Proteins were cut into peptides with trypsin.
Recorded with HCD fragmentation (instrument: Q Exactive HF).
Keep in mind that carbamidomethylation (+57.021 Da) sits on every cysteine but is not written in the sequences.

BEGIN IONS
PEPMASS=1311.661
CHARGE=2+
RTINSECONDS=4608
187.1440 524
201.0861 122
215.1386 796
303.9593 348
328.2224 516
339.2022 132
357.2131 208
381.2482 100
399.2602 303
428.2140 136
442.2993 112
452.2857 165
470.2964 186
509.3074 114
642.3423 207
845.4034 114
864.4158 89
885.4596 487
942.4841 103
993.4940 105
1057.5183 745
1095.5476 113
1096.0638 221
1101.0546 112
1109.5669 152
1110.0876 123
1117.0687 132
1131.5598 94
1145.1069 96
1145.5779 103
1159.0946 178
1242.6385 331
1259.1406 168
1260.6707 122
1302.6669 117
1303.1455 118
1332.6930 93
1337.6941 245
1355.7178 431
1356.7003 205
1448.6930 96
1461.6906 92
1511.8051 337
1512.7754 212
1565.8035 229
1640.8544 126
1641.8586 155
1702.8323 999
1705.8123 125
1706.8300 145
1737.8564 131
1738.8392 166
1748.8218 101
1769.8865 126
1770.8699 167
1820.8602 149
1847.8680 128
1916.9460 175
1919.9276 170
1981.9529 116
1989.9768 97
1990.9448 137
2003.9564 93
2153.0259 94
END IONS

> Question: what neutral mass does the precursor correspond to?
Taking the proton mass 1.00728 off the m/z and then multiplying by 2 gives 2621.307 Da.

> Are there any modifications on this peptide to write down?
No, nothing to report.

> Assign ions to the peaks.
y15 = 1565.8035; y17 +GD = 1737.8564; y21 = 2153.0259; b2 +TL = 215.1386; b3 +L = 328.2224; b4 +A = 399.2602; b5 +A = 470.2964; b7 +GD = 642.3423; b9 +KD = 885.4596; b10 +G = 942.4841; b11 +D = 1057.5183; b13 +GK = 1242.6385; b14 +I = 1355.7178; b16 +GV = 1511.8051; b17 +E = 1640.8544; b18 +E = 1769.8865; b19 +F = 1916.9460; b20 +S = 2003.9564; b22^2+ +TL = 1109.5669; b23^2+ +V = 1159.0946; b25^2+ +AE = 1259.1406; b4-H2O = 381.2482; b5-H2O = 452.2857; b6-H2O = 509.3074; b14-H2O = 1337.6941; b20-H2O^2+ = 993.4940; b22-NH3^2+ = 1101.0546; a2 = 187.1440; a5 = 442.2993; prec-H2O^2+ = 1302.6669; prec-NH3^2+ = 1303.1455; internal AE = 201.0861; b17 iso1 = 1641.8586

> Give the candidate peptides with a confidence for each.
TLLAAGDKDGDGKIGVEEFSTLVAES (very high, 99%)

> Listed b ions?
b2, b3, b4, b5, b7, b9, b10, b11, b13, b14, b16, b17, b18, b19, b20, b22, b23 and b25.

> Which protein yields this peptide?
Parvalbumin alpha (Pvalb, P32848), residues 85 to 110.

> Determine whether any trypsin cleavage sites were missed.
2 in total, after K8 and K13.